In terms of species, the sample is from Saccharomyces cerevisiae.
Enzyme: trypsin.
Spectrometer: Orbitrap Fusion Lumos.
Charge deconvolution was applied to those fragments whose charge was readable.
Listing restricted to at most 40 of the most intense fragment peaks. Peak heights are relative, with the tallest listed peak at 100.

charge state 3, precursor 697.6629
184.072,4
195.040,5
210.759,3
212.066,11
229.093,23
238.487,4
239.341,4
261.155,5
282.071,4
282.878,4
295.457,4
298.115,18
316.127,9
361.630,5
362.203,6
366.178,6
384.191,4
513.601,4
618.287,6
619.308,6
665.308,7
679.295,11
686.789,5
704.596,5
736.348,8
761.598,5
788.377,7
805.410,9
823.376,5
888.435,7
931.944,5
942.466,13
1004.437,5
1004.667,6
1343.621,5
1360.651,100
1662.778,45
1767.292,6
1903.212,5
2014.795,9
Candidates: {"NNSISSQPASYHSVQETNK": 0.99}
PTMs: none
Calculated monoisotopic mass: 2089.9665 Da
Precursor mass error: +0.2 ppm
Matched intensity: 71%
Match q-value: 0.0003
Source protein: Mediator of RNA polymerase II transcription subunit 13 (SSN2, P38931)
Protein positions: 350-368
Observed mass: 2089.967 Da
Residues whose order the peaks leave open: S6-Q7, P8-Y11, S13-V14, Q15-E16, N18-K19
Interpreted peaks: 261.155 -> y2 +NK; 362.203 -> y3 +T; 619.308 -> y5 +QE; 805.410 -> y7 +SV; 942.466 -> y8 +H; 1360.651 -> y12; 788.377 -> y14^2+ +SQ; 1662.778 -> y15 +S; 888.435 -> y16^2+ +I; 931.944 -> y17^2+ +S; 229.093 -> b2 +NN; 316.127 -> b3 +S; 1343.621 -> y12-17; 736.348 -> y13-17^2+; 823.376 -> y15-17^2+; 212.066 -> b2-17; 298.115 -> b3-18; 384.191 -> internal-SQPA